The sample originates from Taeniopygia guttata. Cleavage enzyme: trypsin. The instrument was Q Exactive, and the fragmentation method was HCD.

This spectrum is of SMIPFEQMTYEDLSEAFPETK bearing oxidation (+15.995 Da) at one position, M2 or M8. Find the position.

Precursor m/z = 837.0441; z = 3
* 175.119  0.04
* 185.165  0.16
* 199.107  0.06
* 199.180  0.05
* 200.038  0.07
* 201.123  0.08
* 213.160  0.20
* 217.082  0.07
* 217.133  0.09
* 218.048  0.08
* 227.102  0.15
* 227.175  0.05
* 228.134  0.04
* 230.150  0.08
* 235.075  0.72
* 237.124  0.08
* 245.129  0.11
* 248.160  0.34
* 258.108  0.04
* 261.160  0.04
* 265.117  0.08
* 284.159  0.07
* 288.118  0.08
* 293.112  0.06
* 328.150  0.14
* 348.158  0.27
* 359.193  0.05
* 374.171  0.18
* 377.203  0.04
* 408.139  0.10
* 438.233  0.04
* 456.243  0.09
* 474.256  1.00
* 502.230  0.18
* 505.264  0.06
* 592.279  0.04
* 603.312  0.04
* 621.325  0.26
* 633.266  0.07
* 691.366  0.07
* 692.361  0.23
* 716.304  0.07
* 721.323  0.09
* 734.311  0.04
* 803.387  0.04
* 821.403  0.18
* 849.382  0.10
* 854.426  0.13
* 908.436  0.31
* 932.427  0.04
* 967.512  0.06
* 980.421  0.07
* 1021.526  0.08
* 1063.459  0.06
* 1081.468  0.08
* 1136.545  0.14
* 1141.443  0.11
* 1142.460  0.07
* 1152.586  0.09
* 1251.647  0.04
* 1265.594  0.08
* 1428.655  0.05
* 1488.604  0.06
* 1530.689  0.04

Assigned site M2: SM(ox)IPFEQMTYEDLSEAFPETK. Putting the modification on M2 matches b2 at 235.075, b3 at 348.158 and b7 at 849.382; putting it on M8 does not.

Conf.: confident, 99%
Labelled peaks: 199.107 (int(PE-CO)) | 201.123 (int(LS)) | 217.082 (int(SE)) | 217.133 (int(PF-CO)) | 227.102 (int(PE)) | 230.150 (y2-H2O) | 235.075 (b2) | 237.124 (int(TY-CO)) | 245.129 (int(PF)) | 248.160 (y2) | 258.108 (int(EQ)) | 265.117 (int(TY)) | 284.159 (b3-CH4SO) | 288.118 (int(SEA)) | 293.112 (int(YE)) | 328.150 (int(PET)) | 348.158 (b3) | 359.193 (y3-H2O) | 374.171 (int(PFE)) | 377.203 (y3) | 408.139 (int(YED)) | 456.243 (y4-H2O) | 474.256 (y4) | 502.230 (int(PFEQ)) | 592.279 (b5) | 603.312 (y5-H2O) | 621.325 (y5) | 633.266 (int(PFEQM)) | 692.361 (y6) | 721.323 (b6) | 803.387 (y7-H2O) | 821.403 (y7) | 849.382 (b7) | 908.436 (y8) | 980.421 (b8) | 1021.526 (y9) | 1063.459 (b9-H2O) | 1081.468 (b9) | 1136.545 (y10) | 1265.594 (y11) | 1428.655 (y12) | 1488.604 (b12)